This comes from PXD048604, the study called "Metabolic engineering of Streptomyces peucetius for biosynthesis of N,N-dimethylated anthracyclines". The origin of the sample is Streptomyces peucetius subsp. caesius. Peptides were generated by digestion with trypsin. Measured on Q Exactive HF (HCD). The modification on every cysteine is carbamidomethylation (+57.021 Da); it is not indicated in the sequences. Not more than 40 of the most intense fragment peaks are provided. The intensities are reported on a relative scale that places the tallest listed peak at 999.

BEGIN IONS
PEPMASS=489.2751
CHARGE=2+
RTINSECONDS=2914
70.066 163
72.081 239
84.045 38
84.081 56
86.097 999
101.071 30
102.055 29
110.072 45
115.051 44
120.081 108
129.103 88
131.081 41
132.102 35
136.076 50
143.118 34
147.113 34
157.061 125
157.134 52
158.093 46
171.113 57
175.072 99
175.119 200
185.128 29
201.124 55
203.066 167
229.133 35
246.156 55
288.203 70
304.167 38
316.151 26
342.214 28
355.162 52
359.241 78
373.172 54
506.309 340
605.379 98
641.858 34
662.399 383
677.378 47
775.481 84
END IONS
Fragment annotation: {"imm V": 72.081, "imm L/I": 86.097, "imm F": 120.081, "int LG-CO": 143.118, "int LA-CO": 157.134, "y1-NH3+": 158.093, "int LG": 171.113, "a2+": 175.072, "y1+": 175.119, "int LA": 185.128, "b2+": 203.066, "y2-NH3+": 229.133, "y2+": 246.156, "int GVF": 304.167, "b3+": 316.151, "y3-NH3+": 342.214, "b4-H2O+": 355.162, "y3+": 359.241, "b4+": 373.172, "y4+": 506.309, "y5+": 605.379, "y6+": 662.399, "y7+": 775.481}
Candidate sequences:
1. SDLGVFLAR, probability 0.99
Intensity explained: 77%; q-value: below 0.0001